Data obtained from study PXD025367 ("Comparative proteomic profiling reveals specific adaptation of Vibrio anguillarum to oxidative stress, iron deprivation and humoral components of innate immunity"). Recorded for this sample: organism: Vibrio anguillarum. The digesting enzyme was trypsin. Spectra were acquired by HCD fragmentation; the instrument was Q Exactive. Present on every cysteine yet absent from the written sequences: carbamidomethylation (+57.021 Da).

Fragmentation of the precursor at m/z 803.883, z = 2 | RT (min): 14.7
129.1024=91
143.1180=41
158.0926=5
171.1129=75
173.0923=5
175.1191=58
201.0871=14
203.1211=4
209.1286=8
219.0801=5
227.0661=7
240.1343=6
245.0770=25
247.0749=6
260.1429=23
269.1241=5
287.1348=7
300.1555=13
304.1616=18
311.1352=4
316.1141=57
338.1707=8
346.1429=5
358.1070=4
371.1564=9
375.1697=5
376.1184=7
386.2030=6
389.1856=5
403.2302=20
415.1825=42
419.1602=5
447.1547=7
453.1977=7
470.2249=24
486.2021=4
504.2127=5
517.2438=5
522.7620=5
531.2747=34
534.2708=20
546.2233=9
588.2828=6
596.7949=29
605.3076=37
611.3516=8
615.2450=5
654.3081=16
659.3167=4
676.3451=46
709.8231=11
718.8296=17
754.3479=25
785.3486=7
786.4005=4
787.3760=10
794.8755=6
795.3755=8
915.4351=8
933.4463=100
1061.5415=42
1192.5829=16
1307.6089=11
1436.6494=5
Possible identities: {"VAEDMKEQAAMVER": 0.99}
Modifications: none
Chemical formula: C65H111N19O24S2
Explained intensity: 83%
Precursor neutral mass: 1605.751 Da
Residues whose order the peaks leave open: E7-Q8
Annotated peaks: a(2) = 143.12; y(1)-NH3 = 158.09; b(2) = 171.11; internal AE-CO = 173.09; y(1) = 175.12; internal AE = 201.09; internal DM-CO = 219.08; internal ED-H2O = 227.07; internal ED = 245.08; internal DM = 247.07; internal MK = 260.14; y(2)-NH3 = 287.13; b(3) = 300.16; y(2) = 304.16; internal AED = 316.11; internal EDM-H2O = 358.11; internal DMK = 375.17; internal EDM = 376.12; y(3)-NH3 = 386.20; internal MKE = 389.19; y(3) = 403.23; b(4) = 415.18; internal AEDM = 447.15; internal EDMK = 504.21; y(4)-NH3 = 517.24; y(9)-NH3^2+ = 522.76; y(9)^2+ = 531.27; y(4) = 534.27; b(5) = 546.22; y(5)-NH3 = 588.28; y(10)^2+ = 596.79; y(5) = 605.31; y(11)^2+ = 654.31; y(6)-NH3 = 659.32; y(6) = 676.35; y(12)-H2O^2+ = 709.82; y(12)^2+ = 718.83; y(13)^2+ = 754.35; b(7)-H2O = 785.35; y(7)-H2O = 786.40; y(7)-NH3 = 787.38; parent-H2O^2+ = 794.88; parent-NH3^2+ = 795.38; y(8)-H2O = 915.44; y(8) = 933.45; y(9) = 1061.54; y(10) = 1192.58; y(11) = 1307.61; y(12) = 1436.65